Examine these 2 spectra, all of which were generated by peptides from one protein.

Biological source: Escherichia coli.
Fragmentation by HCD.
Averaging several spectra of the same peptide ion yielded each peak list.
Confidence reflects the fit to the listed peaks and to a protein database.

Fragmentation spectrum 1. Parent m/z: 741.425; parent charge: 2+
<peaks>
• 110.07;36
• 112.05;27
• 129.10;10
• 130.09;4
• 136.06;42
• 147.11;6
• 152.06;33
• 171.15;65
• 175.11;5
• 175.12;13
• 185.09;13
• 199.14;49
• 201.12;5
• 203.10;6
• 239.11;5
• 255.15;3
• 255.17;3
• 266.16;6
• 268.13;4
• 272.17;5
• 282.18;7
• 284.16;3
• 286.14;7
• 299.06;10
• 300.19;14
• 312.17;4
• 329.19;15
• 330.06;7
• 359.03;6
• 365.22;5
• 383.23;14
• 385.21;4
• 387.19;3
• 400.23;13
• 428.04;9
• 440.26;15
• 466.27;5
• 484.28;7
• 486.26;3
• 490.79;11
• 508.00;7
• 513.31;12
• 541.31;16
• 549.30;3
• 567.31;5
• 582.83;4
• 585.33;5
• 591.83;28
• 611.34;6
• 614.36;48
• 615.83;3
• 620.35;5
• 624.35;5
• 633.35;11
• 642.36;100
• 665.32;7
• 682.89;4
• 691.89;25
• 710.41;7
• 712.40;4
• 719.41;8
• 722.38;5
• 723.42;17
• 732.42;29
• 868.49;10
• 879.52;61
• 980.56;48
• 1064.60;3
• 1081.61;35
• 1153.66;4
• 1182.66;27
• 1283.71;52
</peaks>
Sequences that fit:
* VVTTTTHKTLAGPR - confident, 99%
Ion assignments: 175.12 y1 +R | 272.17 y2 +P | 329.19 y3 +G | 400.23 y4 +A | 513.31 y5 +L | 614.36 y6 +T | 879.52 y8 +HK | 440.26 y8^2 | 980.56 y9 +T | 490.79 y9^2 | 1081.61 y10 +T | 541.31 y10^2 | 1182.66 y11 +T | 591.83 y11^2 | 1283.71 y12 +T | 642.36 y12^2 | 691.89 y13^2 +V | 199.14 b2 +VV | 300.19 b3 +T | 868.49 b8 | 1153.66 b11 +TLA | 255.15 y2-17 | 312.17 y3-17 | 582.83 y11-18^2 | 633.35 y12-18^2 | 682.89 y13-18^2 | 282.18 b3-18 | 383.23 b4-18 | 484.28 b5-18 | 585.33 b6-18 | 722.38 b7-18 | 1064.60 b10-18 | 171.15 a2 | 732.42 prec-18^2 | 175.11 internal TT-28 | 185.09 internal TT-18 | 201.12 internal VT | 203.10 internal TT | 239.11 internal TH | 266.16 internal HK | 110.07 imm. H

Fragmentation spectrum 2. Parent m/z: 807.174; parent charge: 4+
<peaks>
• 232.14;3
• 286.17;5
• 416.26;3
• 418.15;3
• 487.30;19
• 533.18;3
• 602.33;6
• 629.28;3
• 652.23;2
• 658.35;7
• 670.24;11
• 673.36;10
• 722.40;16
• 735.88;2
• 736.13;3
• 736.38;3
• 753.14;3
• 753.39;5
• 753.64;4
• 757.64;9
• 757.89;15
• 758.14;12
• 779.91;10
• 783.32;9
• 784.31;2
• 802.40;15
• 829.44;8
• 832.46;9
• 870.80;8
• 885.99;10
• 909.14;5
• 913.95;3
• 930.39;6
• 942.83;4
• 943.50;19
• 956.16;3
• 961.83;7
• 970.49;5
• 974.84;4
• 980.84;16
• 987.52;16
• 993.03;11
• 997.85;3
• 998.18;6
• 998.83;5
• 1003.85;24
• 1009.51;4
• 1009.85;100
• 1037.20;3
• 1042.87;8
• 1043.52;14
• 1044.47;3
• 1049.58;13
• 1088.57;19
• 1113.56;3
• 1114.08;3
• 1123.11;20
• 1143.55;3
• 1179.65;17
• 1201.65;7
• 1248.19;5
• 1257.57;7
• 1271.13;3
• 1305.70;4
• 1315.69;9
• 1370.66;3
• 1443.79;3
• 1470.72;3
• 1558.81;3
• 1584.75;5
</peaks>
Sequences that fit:
* VVSGGTDN[Deamidated]HLFLVDLVDKNLTGKEADAALGR - confident, 99%
Ion assignments: 232.14 y2 +GR | 416.26 y4 +AL | 487.30 y5 +A | 602.33 y6 +D | 673.36 y7 +A | 802.40 y8 +E | 987.52 y10 +GK | 1088.57 y11 +T | 1201.65 y12 +L | 1315.69 y13 +N | 658.35 y13^2 | 1443.79 y14 +K | 722.40 y14^2 | 1558.81 y15 +D | 779.91 y15^2 | 829.44 y16^2 +V | 885.99 y17^2 +L | 943.50 y18^2 +D | 993.03 y19^2 +V | 1049.58 y20^2 +L | 1123.11 y21^2 +F | 1179.65 y22^2 +L | 1248.19 y23^2 +H | 832.46 y23^3 | 1305.70 y24^2 +N[Deamidated] | 870.80 y24^3 | 909.14 y25^3 +D | 942.83 y26^3 +T | 961.83 y27^3 +G | 980.84 y28^3 +G | 735.88 y28^4 | 1009.85 y29^3 +S | 757.64 y29^4 | 1042.87 y30^3 +V | 286.17 b3 +VVS | 970.49 y10-17 | 736.13 y28^4 isotope | 736.38 y28^4 2nd isotope | 757.89 y29^4 isotope | 758.14 y29^4 2nd isotope

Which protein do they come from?
Serine hydroxymethyltransferase (glyA, P0A825).

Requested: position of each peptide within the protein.
VVTTTTHKTLAGPR (222-235), VVSGGTDNHLFLVDLVDKNLTGKEADAALGR (309-339).

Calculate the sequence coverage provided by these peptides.
The peptides include 45 of the 417 residues of the protein (11%).